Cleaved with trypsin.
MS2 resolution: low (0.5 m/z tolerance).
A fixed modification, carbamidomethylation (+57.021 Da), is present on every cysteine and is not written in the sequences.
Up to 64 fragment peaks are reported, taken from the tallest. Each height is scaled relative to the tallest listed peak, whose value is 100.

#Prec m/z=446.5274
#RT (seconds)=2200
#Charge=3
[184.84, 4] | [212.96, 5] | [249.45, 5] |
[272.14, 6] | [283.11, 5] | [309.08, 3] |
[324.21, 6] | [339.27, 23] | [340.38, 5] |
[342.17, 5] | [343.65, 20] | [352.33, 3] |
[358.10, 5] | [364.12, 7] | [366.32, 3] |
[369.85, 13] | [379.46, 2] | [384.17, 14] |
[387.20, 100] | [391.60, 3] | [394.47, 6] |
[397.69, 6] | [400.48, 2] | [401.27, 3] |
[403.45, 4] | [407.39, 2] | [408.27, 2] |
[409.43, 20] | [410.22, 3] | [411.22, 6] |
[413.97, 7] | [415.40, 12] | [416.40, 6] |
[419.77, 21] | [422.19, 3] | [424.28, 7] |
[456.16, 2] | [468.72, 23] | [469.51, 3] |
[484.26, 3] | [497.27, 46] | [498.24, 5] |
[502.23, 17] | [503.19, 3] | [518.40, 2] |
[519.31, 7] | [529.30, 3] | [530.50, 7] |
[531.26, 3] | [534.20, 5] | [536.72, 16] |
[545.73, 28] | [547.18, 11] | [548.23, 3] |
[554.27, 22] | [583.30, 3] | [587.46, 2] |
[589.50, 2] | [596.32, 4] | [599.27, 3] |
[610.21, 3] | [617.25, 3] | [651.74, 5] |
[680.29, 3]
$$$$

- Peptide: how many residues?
  11 amino acid residues.

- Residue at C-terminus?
  It is arginine (R).

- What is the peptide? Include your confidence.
  ETNGYSGMWHR
Reliability: near certain

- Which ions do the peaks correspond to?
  {"343.65": "y5++", "387.20": "y6++ +S", "468.72": "y7++ +Y", "497.27": "y8++ +G", "554.27": "y9++ +N", "369.85": "y9+++", "384.17": "b4-H2O", "547.18": "b5-H2O", "545.73": "y9-NH3++ or y9-H2O++", "548.23": "b5-H2O 13C"}

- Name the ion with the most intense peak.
  The peak at m/z 387.20 is assigned to y6++, which represents the last 6 residues (SGMWHR), charge 2+.

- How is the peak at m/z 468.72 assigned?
  Assignment for m/z 468.72: y7++, i.e. the last 7 residues (YSGMWHR), charge 2+.